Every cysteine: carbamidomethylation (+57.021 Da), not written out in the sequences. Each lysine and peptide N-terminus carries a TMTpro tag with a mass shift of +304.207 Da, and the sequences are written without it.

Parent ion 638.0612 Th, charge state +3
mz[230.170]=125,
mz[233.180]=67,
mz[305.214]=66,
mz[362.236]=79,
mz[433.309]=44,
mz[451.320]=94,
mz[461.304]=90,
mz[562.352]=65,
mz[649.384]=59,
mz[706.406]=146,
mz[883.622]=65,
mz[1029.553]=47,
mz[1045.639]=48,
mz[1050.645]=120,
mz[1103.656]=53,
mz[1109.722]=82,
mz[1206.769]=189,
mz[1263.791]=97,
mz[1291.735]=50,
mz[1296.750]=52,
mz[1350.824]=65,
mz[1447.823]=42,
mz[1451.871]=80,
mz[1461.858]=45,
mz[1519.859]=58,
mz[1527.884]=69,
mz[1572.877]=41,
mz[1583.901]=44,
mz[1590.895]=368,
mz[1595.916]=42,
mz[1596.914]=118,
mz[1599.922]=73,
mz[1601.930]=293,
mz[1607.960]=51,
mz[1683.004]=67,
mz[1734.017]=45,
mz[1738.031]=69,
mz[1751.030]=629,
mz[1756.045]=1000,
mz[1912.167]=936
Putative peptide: GVTSGPPEKK
Reliability: secure, 99%
Other possibilities: none found
Theoretical neutral mass: 1911.1611 Da | Error: +0.4 ppm | Share of listed intensity explained: 39% | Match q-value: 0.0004 | Protein match: Very long-chain specific acyl-CoA dehydrogenase, mitochondrial (ACADVL, A0A9F2RBI8) | Residues: 303-312
Assigned peaks: 451.320 is y1, 883.622 is y2, 1109.722 is y4, 1206.769 is y5, 1263.791 is y6, 1350.824 is y7, 1451.871 is y8, 362.236 is b1, 461.304 is b2, 562.352 is b3, 649.384 is b4, 706.406 is b5, 1029.553 is b8, 1461.858 is b9, 433.309 is a2, 1912.167 is parent, 305.214 is tag ion

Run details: Biological source: Python bivittatus. Sample conditions: material: heart ventricle tissue; mixed: pooled feeding timepoints (TMT multiplex). The proteins were cleaved with trypsin. The data come from Q Exactive HF-X. The peak lists were processed by MaxQuant, which moves fragments of known charge to their 1+ m/z.